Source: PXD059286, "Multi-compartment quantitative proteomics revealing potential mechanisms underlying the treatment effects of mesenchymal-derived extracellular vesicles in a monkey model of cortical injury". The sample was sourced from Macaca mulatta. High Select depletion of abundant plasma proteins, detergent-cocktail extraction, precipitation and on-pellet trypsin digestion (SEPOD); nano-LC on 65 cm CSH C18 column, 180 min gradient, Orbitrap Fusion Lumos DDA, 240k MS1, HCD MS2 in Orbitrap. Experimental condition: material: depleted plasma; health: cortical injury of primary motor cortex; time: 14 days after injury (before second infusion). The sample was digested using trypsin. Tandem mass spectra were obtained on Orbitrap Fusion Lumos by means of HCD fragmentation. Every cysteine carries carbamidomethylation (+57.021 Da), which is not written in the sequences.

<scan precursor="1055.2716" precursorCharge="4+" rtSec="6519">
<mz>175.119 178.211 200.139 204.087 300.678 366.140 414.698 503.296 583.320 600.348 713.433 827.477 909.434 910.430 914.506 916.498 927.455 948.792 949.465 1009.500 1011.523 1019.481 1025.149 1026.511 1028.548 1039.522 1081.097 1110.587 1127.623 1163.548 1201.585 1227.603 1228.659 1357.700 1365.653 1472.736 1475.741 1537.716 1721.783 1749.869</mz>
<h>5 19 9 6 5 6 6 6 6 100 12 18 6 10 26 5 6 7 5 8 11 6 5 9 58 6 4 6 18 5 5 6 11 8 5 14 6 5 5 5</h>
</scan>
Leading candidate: QVKDNENVVNEYSSDLEKHQLYIDETVNSNIPTNLR, probability 90%
Modified residues: none; Chemical formula: C180H285N51O66; Precursor error: +1.4 ppm; Explained intensity: 79%; Bond coverage: 15 of 35; Neutral mass: 4217.057 Da; Residues whose order the peaks leave open: Q1-N7, N10-D15, L16-I23, T33-L35
Peaks accounted for: {"y1 +R": 175.119, "y4 +TNL": 503.296, "y5 +P": 600.348, "y5²⁺": 300.678, "y6 +I": 713.433, "y7 +N": 827.477, "y8 +S": 914.506, "y9 +N": 1028.548, "y10 +V": 1127.623, "y11 +T": 1228.659, "y12 +E": 1357.700, "y13 +D": 1472.736, "b7²⁺": 414.698, "b8 +V": 927.455, "b9 +V": 1026.511, "b15": 1721.783, "y5-NH3": 583.320, "y9-NH3": 1011.523, "y10-NH3": 1110.587, "b8-H2O": 909.434, "b8-NH3": 910.430, "b9-NH3": 1009.500, "b26-NH3²⁺": 1537.716, "a2": 200.139}